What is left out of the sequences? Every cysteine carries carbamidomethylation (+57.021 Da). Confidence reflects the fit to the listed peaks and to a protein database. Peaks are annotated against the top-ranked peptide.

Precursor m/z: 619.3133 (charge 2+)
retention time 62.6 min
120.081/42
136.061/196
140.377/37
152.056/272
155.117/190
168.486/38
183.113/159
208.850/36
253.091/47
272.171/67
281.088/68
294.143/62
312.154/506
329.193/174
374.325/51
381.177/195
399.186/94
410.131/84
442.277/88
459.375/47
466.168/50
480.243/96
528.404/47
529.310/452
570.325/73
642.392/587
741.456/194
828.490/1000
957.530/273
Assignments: 828.490 is y8 | 642.392 is y6 | 312.154 is b3-H3PO4 | 529.310 is y5 | 957.530 is y9 | 741.456 is y7 | 329.193 is y3 | 183.113 is b2-H3PO4 | 399.186 is b4-H3PO4 | 442.277 is y4 | 410.131 is b3 | 570.325 is precursor-H3PO4 2+ | 281.088 is b2 | 272.171 is y2 | 253.091 is a2
Best match: S[+79.9663]LESVLSLGPR
Certainty: strong, 90%
Modifications: phosphorylation on S1
Monoisotopic mass: 1236.6115 Da
Mass error: +0.4 ppm
Bond coverage: 8 of 10
Neutral mass: 1236.612 Da

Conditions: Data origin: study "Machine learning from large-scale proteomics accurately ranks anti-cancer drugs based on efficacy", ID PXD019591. Species sampled: Homo sapiens. Protease used: trypsin. Instrument of acquisition: Q Exactive Plus.